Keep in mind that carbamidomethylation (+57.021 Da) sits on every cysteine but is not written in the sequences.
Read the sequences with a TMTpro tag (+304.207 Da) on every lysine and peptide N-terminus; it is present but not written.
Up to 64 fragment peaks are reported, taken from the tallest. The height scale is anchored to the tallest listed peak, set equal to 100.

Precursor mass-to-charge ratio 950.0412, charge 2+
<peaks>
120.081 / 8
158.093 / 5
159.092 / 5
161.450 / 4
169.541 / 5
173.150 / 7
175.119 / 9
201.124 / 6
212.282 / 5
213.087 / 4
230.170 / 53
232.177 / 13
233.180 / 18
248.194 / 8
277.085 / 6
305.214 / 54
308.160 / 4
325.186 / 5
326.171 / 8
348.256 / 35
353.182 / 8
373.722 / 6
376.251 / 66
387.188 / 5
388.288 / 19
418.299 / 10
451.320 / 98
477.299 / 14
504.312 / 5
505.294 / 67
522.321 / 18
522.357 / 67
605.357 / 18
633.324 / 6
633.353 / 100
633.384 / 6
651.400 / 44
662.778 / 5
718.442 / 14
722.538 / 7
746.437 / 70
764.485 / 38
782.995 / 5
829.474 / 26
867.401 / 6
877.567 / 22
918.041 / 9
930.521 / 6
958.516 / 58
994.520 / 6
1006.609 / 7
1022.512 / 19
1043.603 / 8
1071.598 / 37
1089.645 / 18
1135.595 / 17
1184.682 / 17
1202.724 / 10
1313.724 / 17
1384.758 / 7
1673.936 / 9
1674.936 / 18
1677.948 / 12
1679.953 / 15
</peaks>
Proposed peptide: AEQLM[Oxidation]EILEAK, probability 0.99
Modified residues: oxidation on M5
Formula: C71[13C]14H145N15[15N]4O26S
Precursor error: -0.1 ppm
Matched intensity: 74%
Cleavages seen: 10 of 10
Neutral mass: 1898.068 Da
Residues the ladder does not order: none
Marked peaks: 277.085 = internal-M[Oxidation]E; 305.214 = tag ion; 348.256 = a1; 376.251 = b1; 451.320 = y1; 477.299 = a2; 505.294 = b2; 522.357 = y2; 605.357 = a3; 633.353 = b3; 633.384 = y3-18; 651.400 = y3; 718.442 = a4; 746.437 = b4; 764.485 = y4; 829.474 = b5-64; 877.567 = y5; 918.041 = prec-64^2; 958.516 = b6-64; 994.520 = a6; 1006.609 = y6; 1022.512 = b6; 1071.598 = b7-64; 1089.645 = y7-64; 1135.595 = b7; 1184.682 = b8-64; 1202.724 = y8-64; 1313.724 = b9-64; 1384.758 = b10-64

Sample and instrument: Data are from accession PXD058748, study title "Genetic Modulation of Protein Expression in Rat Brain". Organism(s): Rattus norvegicus. Sample conditions: material: whole brain. Peptides were produced with trypsin as the protease. Measured on Orbitrap Fusion (HCD).